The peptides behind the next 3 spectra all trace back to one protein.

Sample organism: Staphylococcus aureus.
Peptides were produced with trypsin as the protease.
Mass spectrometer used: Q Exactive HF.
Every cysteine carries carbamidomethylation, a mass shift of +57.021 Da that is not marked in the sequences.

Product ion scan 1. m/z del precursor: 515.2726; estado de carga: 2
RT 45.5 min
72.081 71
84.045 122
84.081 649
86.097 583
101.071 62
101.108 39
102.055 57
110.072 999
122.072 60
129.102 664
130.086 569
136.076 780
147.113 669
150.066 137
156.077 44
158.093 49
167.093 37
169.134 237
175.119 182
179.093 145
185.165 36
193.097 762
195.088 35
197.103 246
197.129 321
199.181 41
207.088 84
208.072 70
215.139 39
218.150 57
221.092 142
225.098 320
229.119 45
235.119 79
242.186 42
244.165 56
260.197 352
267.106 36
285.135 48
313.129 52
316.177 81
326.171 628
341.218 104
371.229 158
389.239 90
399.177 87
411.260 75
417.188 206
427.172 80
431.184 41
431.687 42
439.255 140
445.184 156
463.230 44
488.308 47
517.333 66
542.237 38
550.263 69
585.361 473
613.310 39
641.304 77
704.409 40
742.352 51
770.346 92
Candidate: GYSHPVEIK, 99%
Fragment matches:
72.081 71 immonium V
84.045 122 immonium E-H2O
84.081 649 immonium K-NH3
86.097 583 immonium L/I
101.071 62 unassigned
101.108 39 immonium K
102.055 57 immonium E
110.072 999 immonium H
122.072 60 unassigned
129.102 664 y1-H2O
130.086 569 y1-NH3
136.076 780 immonium Y
147.113 669 y1
150.066 137 unassigned
156.077 44 unassigned
158.093 49 unassigned
167.093 37 unassigned
169.134 237 int PV-CO
175.119 182 unassigned
179.093 145 unassigned
185.165 36 unassigned
193.097 762 a2
195.088 35 unassigned
197.103 246 int SH-CO
197.129 321 int PV
199.181 41 unassigned
207.088 84 int SH-H2O
208.072 70 unassigned
215.139 39 unassigned
218.150 57 unassigned
221.092 142 b2
225.098 320 int SH
229.119 45 int VE
235.119 79 int HP
242.186 42 y2-H2O
244.165 56 unassigned
260.197 352 y2
267.106 36 unassigned
285.135 48 unassigned
313.129 52 unassigned
316.177 81 unassigned
326.171 628 int PVE
341.218 104 unassigned
371.229 158 y3-H2O
389.239 90 y3
399.177 87 unassigned
411.260 75 unassigned
417.188 206 a4
427.172 80 b4-H2O
431.184 41 unassigned
431.687 42 unassigned
439.255 140 int PVEI
445.184 156 b4
463.230 44 int HPVE
488.308 47 y4
517.333 66 unassigned
542.237 38 b5
550.263 69 unassigned
585.361 473 y5
613.310 39 a6
641.304 77 b6
704.409 40 y6-H2O
742.352 51 a7
770.346 92 b7

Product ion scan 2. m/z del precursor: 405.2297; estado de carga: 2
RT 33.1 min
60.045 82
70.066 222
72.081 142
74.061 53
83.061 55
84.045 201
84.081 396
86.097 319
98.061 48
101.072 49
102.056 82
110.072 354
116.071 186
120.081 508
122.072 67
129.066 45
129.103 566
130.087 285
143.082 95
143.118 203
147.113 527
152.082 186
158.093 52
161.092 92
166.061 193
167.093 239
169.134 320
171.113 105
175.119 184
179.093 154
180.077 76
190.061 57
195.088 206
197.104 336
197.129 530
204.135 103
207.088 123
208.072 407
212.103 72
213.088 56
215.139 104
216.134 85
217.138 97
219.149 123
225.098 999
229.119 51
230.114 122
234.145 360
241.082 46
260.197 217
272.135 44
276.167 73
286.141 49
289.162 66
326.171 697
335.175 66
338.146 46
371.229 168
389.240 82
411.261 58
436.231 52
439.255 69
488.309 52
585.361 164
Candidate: SHPVEIK, 99%
Fragment matches:
60.045 82 a1
70.066 222 immonium P
72.081 142 immonium V
74.061 53 unassigned
83.061 55 unassigned
84.045 201 immonium E-H2O
84.081 396 immonium K-NH3
86.097 319 immonium L/I
98.061 48 unassigned
101.072 49 unassigned
102.056 82 immonium E
110.072 354 immonium H
116.071 186 unassigned
120.081 508 unassigned
122.072 67 unassigned
129.066 45 unassigned
129.103 566 y1-H2O
130.087 285 y1-NH3
143.082 95 unassigned
143.118 203 unassigned
147.113 527 y1
152.082 186 unassigned
158.093 52 unassigned
161.092 92 unassigned
166.061 193 unassigned
167.093 239 unassigned
169.134 320 unassigned
171.113 105 unassigned
175.119 184 unassigned
179.093 154 unassigned
180.077 76 unassigned
190.061 57 unassigned
195.088 206 unassigned
197.104 336 a2
197.129 530 unassigned
204.135 103 unassigned
207.088 123 b2-H2O
208.072 407 unassigned
212.103 72 unassigned
213.088 56 unassigned
215.139 104 unassigned
216.134 85 unassigned
217.138 97 unassigned
219.149 123 unassigned
225.098 999 b2
229.119 51 unassigned
230.114 122 unassigned
234.145 360 unassigned
241.082 46 unassigned
260.197 217 y2
272.135 44 unassigned
276.167 73 unassigned
286.141 49 unassigned
289.162 66 unassigned
326.171 697 int PVE
335.175 66 unassigned
338.146 46 unassigned
371.229 168 y3-H2O
389.240 82 y3
411.261 58 unassigned
436.231 52 unassigned
439.255 69 int PVEI
488.309 52 y4
585.361 164 y5

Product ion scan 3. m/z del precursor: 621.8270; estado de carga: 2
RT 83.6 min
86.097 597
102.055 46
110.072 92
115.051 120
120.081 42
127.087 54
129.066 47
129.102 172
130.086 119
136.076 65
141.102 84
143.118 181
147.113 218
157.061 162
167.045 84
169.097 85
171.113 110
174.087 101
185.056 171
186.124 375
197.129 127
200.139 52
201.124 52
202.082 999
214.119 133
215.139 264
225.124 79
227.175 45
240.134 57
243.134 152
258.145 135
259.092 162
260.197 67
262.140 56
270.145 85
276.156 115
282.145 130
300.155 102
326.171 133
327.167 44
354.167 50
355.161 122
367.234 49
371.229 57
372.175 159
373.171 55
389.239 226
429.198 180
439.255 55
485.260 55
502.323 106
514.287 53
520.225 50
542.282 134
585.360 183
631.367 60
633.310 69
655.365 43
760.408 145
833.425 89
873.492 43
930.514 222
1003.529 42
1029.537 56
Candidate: NVGYSHPVEIK, 99%
Fragment matches:
86.097 597 immonium L/I
102.055 46 immonium E
110.072 92 immonium H
115.051 120 unassigned
120.081 42 unassigned
127.087 54 unassigned
129.066 47 unassigned
129.102 172 y1-H2O
130.086 119 y1-NH3
136.076 65 immonium Y
141.102 84 unassigned
143.118 181 unassigned
147.113 218 y1
157.061 162 unassigned
167.045 84 unassigned
169.097 85 unassigned
171.113 110 unassigned
174.087 101 unassigned
185.056 171 unassigned
186.124 375 a2
197.129 127 unassigned
200.139 52 unassigned
201.124 52 unassigned
202.082 999 unassigned
214.119 133 b2
215.139 264 unassigned
225.124 79 unassigned
227.175 45 unassigned
240.134 57 unassigned
243.134 152 unassigned
258.145 135 unassigned
259.092 162 unassigned
260.197 67 y2
262.140 56 unassigned
270.145 85 unassigned
276.156 115 unassigned
282.145 130 unassigned
300.155 102 unassigned
326.171 133 int PVE
327.167 44 unassigned
354.167 50 unassigned
355.161 122 unassigned
367.234 49 unassigned
371.229 57 y3-H2O
372.175 159 unassigned
373.171 55 unassigned
389.239 226 y3
429.198 180 unassigned
439.255 55 int PVEI
485.260 55 unassigned
502.323 106 unassigned
514.287 53 unassigned
520.225 50 unassigned
542.282 134 unassigned
585.360 183 y5
631.367 60 unassigned
633.310 69 unassigned
655.365 43 unassigned
760.408 145 unassigned
833.425 89 unassigned
873.492 43 unassigned
930.514 222 unassigned
1003.529 42 unassigned
1029.537 56 y9

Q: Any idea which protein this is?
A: Large ribosomal subunit protein uL6 (rplF, Q99S36).

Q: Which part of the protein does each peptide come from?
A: NVGYSHPVEIK (106-116), GYSHPVEIK (108-116), SHPVEIK (110-116).

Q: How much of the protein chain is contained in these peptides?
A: Of the 178 residues in the protein, the peptides cover 11, or 6%.